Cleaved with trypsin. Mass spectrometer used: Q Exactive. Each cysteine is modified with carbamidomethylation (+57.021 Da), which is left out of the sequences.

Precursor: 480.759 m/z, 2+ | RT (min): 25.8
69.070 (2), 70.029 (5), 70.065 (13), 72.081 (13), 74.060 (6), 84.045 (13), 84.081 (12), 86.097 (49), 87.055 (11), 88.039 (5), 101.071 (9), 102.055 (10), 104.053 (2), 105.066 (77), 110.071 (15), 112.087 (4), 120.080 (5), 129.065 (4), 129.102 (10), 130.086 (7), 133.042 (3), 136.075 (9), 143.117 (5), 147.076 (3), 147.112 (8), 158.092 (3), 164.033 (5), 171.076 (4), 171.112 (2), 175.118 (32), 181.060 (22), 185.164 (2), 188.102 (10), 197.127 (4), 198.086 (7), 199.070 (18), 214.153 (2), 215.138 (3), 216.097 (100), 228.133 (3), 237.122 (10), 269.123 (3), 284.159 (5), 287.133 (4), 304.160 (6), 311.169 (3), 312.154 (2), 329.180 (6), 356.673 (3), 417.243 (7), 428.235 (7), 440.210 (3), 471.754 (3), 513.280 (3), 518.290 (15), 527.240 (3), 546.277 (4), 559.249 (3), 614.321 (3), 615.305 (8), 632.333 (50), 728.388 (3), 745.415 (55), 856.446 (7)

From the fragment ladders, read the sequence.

The uncharged mass of the precursor at m/z 480.759 (2+) is 959.503 Da.

y series, reading in from the C-terminus, initial value water plus a proton (19.018):
y1 175.118: +156.100 = R
y2 304.160: +129.042 = E
y3 417.243: +113.083 = L/I
y4 518.290: +101.047 = T
y5 632.333: +114.043 = N
y6 745.415: +113.082 = L/I
Intact peptide (MH+) less the final y ion: 215.10 = a mass that would fit N + T, or Q + S

The b ions, taken from the N-terminus, build up from a proton (1.007):
b2 216.097: +215.090 = a mass that would fit N + T, or Q + S
b3 329.180: +113.083 = L/I

That gives <215.090>LNTLER; these steps do not settle the rest. L stands for leucine or isoleucine, which have the same mass.

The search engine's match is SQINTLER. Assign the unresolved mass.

SQ weighs 215.091, for the gap of 215.090.
Whole peptide: calculated 959.504 Da, measured 959.503.

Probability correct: 99%
Explained peaks: 74.060 = Imm-T; 84.045 = Imm-E-H2O; 86.097 = Imm-L/I; 87.055 = Imm-N; 101.071 = Imm-Q; 102.055 = Imm-E; 112.087 = Imm-R-NH3; 158.092 = y1-NH3; 175.118 = y1; 188.102 = a2; 197.127 = internal TL-H2O; 198.086 = b2-H2O; 199.070 = b2-NH3; 215.138 = internal TL; 216.097 = b2; 228.133 = internal IN; 287.133 = y2-NH3; 304.160 = y2; 311.169 = b3-H2O; 312.154 = b3-NH3; 329.180 = b3; 417.243 = y3; 428.235 = y7-H2O++; 471.754 = parent-H2O++; 518.290 = y4; 527.240 = b5-NH3; 614.321 = y5-H2O; 615.305 = y5-NH3; 632.333 = y5; 728.388 = y6-NH3; 745.415 = y6; 856.446 = y7-NH3